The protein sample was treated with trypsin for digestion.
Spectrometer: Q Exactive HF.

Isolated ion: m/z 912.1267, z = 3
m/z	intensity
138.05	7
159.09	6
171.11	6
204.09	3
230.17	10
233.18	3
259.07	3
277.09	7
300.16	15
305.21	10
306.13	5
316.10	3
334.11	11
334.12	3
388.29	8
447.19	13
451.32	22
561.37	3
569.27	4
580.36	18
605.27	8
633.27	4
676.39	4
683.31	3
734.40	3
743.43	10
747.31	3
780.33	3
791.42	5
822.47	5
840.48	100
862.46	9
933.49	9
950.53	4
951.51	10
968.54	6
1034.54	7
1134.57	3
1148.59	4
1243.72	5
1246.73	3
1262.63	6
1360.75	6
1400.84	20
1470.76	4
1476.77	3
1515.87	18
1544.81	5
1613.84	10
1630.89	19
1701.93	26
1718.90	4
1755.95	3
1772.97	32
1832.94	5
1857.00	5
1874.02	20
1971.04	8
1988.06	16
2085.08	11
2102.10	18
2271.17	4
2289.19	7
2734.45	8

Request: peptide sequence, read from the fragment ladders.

Precursor: m/z 912.1267; charge: 3+; neutral mass: 2733.358 Da.

The y series is read from the C-terminus and starts from water plus a proton (19.018):
y1 451.32: +432.30 = K(+304.21)
y2 580.36: +129.04 = E
y3 743.43: +163.07 = Y
y4 840.48: +97.05 = P
y5 968.54: +128.06 = Q
y6 1400.84: +432.30 = K(+304.21)
y7 1515.87: +115.03 = D
y8 1630.89: +115.02 = D
y9 1701.93: +71.04 = A
y10 1772.97: +71.04 = A
y11 1874.02: +101.05 = T
y12 1988.06: +114.04 = N
y13 2102.10: +114.04 = N
Taking the last y ion from MH+ leaves 632.27 = a gap, left open

b series, N-terminal residue first, counted from a proton (1.007):
b2 171.11: +170.10 = tentatively A + V, or G + L/I, order unknown
b3 300.16: +129.05 = E
b4 447.19: +147.03 = M(+15.99)
b5 633.27: +186.08 = W
b6 747.31: +114.04 = N

Combined: [170.10 Da]EM[Oxidation]WNNTAADDK[TMTpro]QPYEK[TMTpro]. These steps give only the mass of each gap.

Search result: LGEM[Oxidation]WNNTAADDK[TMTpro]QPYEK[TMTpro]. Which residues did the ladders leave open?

The gap of 170.10 is LG, calculated 170.106.
Peptide mass: 2733.357 Da (calculated).

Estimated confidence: 0.90
Not ruled out: LGEMW[Oxidation]NNTAADDK[TMTpro]QPYEK[TMTpro] (confidence 0.05)
Matched peaks under the best match: 159.09: imm. W, 171.11: b2, 259.07: internal EM[Oxidation]-H2O, 277.09: internal EM[Oxidation], 300.16: b3, 305.21: cleaved tag, 306.13: internal M[Oxidation]W-CO, 316.10: internal GEM[Oxidation]-H2O, 334.11: internal GEM[Oxidation], 334.12: internal M[Oxidation]W, 447.19: b4, 451.32: y1, 561.37: internal K[TMTpro]Q, 569.27: b5-CH4SO, 580.36: y2, 605.27: a5, 633.27: b5, 676.39: internal DK[TMTpro]Q, 683.31: b6-CH4SO, 734.40: internal ADDK[TMTpro], 743.43: y3, 747.31: b6, 791.42: internal DDK[TMTpro]Q, 822.47: y4-H2O, 840.48: y4, 950.53: y5-H2O, 951.51: y5-NH3, 968.54: y5, 1400.84: y6, 1515.87: y7, 1630.89: y8, 1701.93: y9, 1755.95: y10-NH3, 1772.97: y10, 1857.00: y11-NH3, 1874.02: y11, 1971.04: y12-NH3, 1988.06: y12, 2085.08: y13-NH3, 2102.10: y13, 2271.17: y14-NH3